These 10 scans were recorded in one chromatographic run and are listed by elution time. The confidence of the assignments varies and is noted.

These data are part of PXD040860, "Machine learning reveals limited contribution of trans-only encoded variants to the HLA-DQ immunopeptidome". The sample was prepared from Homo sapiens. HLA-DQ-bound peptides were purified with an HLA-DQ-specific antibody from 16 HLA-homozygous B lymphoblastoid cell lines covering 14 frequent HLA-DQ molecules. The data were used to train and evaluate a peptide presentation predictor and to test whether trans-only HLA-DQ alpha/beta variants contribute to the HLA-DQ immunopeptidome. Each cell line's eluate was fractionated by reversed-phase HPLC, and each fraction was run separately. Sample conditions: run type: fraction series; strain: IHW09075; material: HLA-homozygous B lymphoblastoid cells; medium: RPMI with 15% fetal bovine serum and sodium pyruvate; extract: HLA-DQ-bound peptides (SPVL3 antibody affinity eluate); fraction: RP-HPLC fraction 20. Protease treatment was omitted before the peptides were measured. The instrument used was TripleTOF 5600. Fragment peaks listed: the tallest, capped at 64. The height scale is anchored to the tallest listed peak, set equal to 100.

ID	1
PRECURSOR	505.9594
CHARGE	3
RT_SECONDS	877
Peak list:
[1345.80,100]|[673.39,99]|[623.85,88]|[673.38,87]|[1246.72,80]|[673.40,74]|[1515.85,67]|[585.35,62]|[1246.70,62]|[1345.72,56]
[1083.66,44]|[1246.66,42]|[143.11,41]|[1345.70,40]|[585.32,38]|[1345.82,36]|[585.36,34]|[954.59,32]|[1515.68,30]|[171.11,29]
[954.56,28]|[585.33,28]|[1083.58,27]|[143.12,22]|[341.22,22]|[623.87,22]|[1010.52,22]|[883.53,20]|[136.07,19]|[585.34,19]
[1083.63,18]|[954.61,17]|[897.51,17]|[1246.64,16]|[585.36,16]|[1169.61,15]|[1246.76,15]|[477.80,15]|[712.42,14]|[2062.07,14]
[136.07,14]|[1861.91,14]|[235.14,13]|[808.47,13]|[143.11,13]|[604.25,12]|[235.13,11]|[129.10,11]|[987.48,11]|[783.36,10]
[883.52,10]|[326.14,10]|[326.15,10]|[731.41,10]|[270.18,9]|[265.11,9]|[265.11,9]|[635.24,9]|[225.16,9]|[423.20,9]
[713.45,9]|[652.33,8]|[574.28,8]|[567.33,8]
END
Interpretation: GLVYEAGLKPNNLK
How sure: confident, 99%
Not ruled out: n/a
Calculated monoisotopic mass: 1514.8457 Da; Organism: Bos taurus
Explained peaks: y(5) at 585.34, y(6) at 713.45, y(8) at 883.53, y(9) at 954.56, y(9)++ at 477.80, y(10) at 1083.63, y(11) at 1246.70, y(11)++ at 623.85, y(12) at 1345.72, y(12)++ at 673.38, b(2) at 171.11, b(3) at 270.18, y(1)-H2O at 129.10, a(2) at 143.12, precursor at 1515.85, internal-PNN at 326.14, Imm-Y at 136.07

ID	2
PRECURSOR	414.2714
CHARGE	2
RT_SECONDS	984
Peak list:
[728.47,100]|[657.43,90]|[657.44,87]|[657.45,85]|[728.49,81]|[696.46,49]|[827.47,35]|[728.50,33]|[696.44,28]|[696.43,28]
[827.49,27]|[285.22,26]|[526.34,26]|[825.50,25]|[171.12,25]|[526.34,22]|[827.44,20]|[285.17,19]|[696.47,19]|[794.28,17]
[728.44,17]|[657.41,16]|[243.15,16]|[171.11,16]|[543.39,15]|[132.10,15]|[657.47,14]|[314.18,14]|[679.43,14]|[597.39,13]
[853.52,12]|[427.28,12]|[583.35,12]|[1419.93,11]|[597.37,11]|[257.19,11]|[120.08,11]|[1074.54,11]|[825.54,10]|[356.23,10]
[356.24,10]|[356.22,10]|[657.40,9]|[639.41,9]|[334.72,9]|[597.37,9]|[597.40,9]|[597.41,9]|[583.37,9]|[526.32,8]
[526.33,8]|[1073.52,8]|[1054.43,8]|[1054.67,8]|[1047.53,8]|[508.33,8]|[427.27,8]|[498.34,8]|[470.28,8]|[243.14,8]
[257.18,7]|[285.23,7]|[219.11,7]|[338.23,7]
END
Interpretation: not identified

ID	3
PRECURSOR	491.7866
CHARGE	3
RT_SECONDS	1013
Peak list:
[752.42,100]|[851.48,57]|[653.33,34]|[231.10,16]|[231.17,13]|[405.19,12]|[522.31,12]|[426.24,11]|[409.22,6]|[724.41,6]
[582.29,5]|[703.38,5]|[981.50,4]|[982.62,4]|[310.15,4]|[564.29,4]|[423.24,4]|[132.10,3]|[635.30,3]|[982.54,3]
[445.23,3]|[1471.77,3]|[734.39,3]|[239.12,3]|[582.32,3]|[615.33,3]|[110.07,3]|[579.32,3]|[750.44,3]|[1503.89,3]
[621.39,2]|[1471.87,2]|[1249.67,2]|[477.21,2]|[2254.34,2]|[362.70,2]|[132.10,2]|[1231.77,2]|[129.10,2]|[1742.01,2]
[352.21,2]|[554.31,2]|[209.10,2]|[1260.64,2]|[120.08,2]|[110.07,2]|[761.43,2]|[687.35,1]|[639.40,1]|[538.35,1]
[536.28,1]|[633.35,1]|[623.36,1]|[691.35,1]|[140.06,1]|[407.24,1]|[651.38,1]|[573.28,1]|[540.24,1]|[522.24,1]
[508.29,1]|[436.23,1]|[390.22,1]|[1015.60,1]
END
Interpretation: no peptide assigned

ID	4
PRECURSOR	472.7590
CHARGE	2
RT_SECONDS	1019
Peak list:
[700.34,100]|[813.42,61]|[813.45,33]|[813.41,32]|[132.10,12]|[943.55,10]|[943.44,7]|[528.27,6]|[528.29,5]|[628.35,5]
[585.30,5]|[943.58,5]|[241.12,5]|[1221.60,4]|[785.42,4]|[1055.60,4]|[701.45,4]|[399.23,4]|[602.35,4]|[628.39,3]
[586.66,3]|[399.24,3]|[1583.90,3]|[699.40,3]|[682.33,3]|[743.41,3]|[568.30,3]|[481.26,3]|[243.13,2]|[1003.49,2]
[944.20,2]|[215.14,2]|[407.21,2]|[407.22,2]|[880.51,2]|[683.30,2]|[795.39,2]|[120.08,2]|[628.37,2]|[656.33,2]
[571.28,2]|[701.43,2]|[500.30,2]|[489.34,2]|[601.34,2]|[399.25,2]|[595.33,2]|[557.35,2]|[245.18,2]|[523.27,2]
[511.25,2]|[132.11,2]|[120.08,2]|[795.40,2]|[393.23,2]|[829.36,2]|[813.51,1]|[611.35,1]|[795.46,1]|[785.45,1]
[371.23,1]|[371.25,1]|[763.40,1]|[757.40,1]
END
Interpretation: REIEGDLL
How sure: fairly confident, 90%
Not ruled out: n/a
Calculated monoisotopic mass: 943.4975 Da; Organism: Homo sapiens
Explained peaks: y(1) at 132.10, y(2) at 245.18, b(3) at 399.24, b(4) at 528.27, b(5) at 585.30, b(6) at 700.34, b(7) at 813.41, b(7)++ at 407.21, y(4)-H2O at 399.23, b(4)-NH3 at 511.25, b(6)-H2O at 682.33, b(6)-NH3 at 683.30, b(7)-H2O at 795.40, a(3) at 371.25, a(7) at 785.42, internal-EI-CO at 215.14, internal-EI at 243.13

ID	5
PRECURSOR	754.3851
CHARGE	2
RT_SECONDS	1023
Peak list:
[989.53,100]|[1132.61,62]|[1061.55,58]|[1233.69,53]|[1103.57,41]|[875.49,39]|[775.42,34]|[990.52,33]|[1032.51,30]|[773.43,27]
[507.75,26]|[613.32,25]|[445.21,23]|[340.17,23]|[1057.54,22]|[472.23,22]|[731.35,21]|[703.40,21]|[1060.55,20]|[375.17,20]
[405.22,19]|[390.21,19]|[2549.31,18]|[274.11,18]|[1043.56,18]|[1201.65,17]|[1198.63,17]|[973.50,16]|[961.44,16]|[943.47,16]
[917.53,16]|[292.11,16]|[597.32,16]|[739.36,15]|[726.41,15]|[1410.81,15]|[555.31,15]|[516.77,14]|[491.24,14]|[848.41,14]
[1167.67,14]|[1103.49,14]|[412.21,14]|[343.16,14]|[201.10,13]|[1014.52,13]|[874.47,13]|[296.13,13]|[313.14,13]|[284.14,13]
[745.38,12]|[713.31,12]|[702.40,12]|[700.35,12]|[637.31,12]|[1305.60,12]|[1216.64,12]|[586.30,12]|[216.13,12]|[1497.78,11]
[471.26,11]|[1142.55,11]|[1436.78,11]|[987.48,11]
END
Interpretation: APSSKSTSGGTAALGCL
How sure: fairly confident, 90%
Not ruled out: n/a
Calculated monoisotopic mass: 1506.7348 Da
Explained peaks: y(4) at 405.22, b(4) at 343.16, b(5) at 471.26, b(11) at 961.44, b(12) at 1032.51, b(12)++ at 516.77, b(13) at 1103.57, b(14) at 1216.64, b(15)++ at 637.31, b(11)-H2O at 943.47, b(11)-H2O++ at 472.23, b(12)-H2O at 1014.52, b(12)-H2O++ at 507.75, b(14)-H2O at 1198.63, precursor-H2O++ at 745.38

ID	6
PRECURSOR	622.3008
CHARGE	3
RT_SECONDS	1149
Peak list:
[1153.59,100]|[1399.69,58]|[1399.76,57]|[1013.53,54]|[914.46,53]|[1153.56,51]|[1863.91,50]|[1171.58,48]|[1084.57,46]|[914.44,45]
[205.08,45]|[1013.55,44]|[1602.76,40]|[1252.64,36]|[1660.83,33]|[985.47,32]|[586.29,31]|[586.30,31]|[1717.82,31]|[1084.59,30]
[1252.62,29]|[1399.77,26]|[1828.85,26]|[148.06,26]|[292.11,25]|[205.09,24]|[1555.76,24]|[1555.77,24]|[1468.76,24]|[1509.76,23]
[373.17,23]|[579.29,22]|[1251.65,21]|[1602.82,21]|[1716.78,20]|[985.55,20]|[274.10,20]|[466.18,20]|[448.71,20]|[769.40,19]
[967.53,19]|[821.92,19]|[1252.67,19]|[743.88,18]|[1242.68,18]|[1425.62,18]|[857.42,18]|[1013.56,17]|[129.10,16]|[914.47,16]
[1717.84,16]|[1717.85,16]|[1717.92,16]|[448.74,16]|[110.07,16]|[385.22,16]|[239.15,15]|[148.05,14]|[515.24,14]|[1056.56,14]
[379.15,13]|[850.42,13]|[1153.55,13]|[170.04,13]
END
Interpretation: DLRHTFSGVASVESSSGE
How sure: confident, 99%
Not ruled out: n/a
Calculated monoisotopic mass: 1863.8599 Da; Organism: Bos taurus
Explained peaks: y(1) at 148.06, y(2) at 205.09, y(3) at 292.11, y(4) at 379.15, y(5) at 466.18, b(3) at 385.22, b(7) at 857.42, b(8) at 914.44, b(9) at 1013.53, b(10) at 1084.57, b(11) at 1171.58, b(11)++ at 586.29, b(13) at 1399.69, b(14)++ at 743.88, b(16) at 1660.83, b(17) at 1717.82, y(3)-H2O at 274.10, b(8)-H2O++ at 448.71, b(11)-H2O at 1153.56, b(12)-H2O at 1252.64, b(14)-H2O at 1468.76, b(15)-H2O at 1555.76, b(16)-H2O++ at 821.92, b(17)-H2O++ at 850.42, a(10) at 1056.56

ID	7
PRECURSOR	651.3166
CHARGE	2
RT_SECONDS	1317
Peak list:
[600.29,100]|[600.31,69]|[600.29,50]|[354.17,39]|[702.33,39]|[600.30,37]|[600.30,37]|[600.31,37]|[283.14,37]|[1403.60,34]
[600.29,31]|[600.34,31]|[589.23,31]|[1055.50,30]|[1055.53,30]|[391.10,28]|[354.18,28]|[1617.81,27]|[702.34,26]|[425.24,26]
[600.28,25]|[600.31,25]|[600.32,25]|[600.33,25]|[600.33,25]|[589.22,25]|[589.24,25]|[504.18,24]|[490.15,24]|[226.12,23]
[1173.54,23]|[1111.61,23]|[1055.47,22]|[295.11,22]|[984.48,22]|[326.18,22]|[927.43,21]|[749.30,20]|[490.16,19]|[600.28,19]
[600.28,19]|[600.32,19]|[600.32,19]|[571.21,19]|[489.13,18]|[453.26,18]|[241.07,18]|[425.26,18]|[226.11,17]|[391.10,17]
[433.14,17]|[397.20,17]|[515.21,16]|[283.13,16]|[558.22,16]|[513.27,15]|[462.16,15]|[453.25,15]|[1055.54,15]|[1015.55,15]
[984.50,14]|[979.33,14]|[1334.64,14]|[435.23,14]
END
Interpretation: IDDGCVVPGAGAVE
How sure: fairly confident, 90%
Not ruled out: n/a
Calculated monoisotopic mass: 1300.5969 Da; Organism: Homo sapiens
Explained peaks: y(7) at 600.30, b(5) at 504.18, b(7) at 702.33, b(10) at 927.43, b(11) at 984.48, b(12) at 1055.47

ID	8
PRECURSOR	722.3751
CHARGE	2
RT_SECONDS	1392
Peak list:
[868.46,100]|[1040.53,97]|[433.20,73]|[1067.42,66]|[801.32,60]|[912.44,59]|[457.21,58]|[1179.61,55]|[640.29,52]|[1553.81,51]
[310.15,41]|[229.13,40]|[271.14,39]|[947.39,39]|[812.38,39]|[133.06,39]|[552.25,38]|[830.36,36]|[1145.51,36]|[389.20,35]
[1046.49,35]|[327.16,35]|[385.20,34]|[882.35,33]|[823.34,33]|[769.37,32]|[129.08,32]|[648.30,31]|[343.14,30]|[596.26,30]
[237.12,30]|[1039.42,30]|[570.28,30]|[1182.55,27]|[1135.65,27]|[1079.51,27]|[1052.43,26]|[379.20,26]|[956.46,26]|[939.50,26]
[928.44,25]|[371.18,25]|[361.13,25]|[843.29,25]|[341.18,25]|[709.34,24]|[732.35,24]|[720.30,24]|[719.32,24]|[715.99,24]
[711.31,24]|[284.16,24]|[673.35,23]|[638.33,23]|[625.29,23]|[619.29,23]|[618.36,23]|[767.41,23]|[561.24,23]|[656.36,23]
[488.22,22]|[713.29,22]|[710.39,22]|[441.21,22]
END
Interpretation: no confident match

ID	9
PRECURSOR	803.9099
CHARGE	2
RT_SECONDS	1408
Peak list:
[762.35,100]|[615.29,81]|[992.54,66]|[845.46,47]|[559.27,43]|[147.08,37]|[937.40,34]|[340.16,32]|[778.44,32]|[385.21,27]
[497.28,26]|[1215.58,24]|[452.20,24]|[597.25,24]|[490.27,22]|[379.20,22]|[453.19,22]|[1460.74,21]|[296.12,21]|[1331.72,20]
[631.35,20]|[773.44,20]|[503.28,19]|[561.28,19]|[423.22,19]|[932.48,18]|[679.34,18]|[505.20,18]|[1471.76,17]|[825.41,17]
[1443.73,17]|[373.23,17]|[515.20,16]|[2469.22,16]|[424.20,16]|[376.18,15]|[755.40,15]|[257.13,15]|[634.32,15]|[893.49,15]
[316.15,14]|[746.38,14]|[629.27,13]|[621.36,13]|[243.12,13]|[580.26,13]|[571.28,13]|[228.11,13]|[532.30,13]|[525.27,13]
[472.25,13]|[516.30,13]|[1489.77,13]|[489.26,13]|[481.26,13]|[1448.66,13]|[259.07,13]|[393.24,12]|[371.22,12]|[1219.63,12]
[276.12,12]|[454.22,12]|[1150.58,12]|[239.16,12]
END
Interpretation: DVKFGGAAVFPNQEQ
How sure: confident, 99%
Not ruled out: n/a
Calculated monoisotopic mass: 1605.7787 Da; Organism: Homo sapiens
Explained peaks: y(1) at 147.08, y(2) at 276.12, y(5) at 615.29, y(6) at 762.35, y(8) at 932.48, b(4) at 490.27, b(8) at 746.38, b(9) at 845.46, b(9)++ at 423.22, b(10) at 992.54, b(13) at 1331.72, b(14) at 1460.74, y(5)-H2O at 597.25, b(4)-H2O at 472.25, b(14)-NH3 at 1443.73, internal-GGAA at 257.13

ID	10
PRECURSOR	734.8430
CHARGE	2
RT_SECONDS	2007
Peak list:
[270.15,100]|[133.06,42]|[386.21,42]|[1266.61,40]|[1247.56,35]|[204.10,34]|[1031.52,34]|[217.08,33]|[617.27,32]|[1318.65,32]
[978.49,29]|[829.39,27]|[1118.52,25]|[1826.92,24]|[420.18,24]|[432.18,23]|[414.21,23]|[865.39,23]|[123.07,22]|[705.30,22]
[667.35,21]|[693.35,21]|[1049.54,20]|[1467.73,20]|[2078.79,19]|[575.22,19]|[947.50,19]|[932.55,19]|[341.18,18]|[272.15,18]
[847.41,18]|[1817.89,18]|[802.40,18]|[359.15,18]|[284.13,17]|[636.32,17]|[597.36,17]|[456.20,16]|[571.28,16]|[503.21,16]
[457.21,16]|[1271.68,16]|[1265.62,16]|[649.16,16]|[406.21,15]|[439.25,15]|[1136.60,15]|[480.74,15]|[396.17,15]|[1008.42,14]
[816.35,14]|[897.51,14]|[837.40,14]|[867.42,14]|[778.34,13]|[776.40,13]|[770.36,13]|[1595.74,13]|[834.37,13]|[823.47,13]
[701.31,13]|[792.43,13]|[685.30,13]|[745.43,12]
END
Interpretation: no reliable match